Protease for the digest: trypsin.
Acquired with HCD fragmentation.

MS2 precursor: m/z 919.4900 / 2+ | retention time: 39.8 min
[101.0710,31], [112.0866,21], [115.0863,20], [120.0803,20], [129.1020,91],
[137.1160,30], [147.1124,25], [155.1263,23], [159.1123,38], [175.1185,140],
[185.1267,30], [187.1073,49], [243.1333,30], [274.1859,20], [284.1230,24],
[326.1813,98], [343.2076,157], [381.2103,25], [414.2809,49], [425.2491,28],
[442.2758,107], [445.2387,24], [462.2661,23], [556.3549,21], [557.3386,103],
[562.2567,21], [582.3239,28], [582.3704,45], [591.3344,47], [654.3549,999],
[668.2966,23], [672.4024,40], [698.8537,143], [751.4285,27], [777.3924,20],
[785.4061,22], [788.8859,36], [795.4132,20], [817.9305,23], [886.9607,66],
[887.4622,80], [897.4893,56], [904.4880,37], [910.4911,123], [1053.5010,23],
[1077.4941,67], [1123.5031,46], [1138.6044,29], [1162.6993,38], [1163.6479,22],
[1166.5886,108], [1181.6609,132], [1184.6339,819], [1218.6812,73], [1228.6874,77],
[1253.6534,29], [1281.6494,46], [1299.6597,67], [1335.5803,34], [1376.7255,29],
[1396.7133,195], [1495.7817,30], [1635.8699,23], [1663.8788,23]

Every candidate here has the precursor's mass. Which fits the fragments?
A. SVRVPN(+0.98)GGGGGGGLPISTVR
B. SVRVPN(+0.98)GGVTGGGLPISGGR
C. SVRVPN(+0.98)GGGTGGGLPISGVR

Chosen: A (SVRVPN(+0.98)GGGGGGGLPISTVR). Matching b and y ions: 17 for A, 11 for B and 12 for C.

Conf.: 90%
Interpreted peaks:
| m/z | ion |
|---|---|
| 112.0866 | imm(R-NH3) |
| 159.1123 | a2 |
| 175.1185 | y1 |
| 187.1073 | b2 |
| 274.1859 | y2 |
| 326.1813 | b3-NH3 |
| 343.2076 | b3 |
| 414.2809 | a4 |
| 425.2491 | b4-NH3 |
| 442.2758 | b4 |
| 445.2387 | y4-NH3 |
| 462.2661 | y4 |
| 557.3386 | y5-H2O |
| 654.3549 | b6 |
| 672.4024 | y6 |
| 698.8537 | y16++ |
| 817.9305 | y18-NH3++ |
| 910.4911 | precursor-H2O++ |
| 1053.5010 | b13 |
| 1166.5886 | b14 |
| 1184.6339 | y14 |
| 1281.6494 | y15-H2O |
| 1299.6597 | y15 |
| 1376.7255 | b16 |
| 1396.7133 | y16 |
| 1495.7817 | y17 |
| 1635.8699 | a19 |
| 1663.8788 | b19 |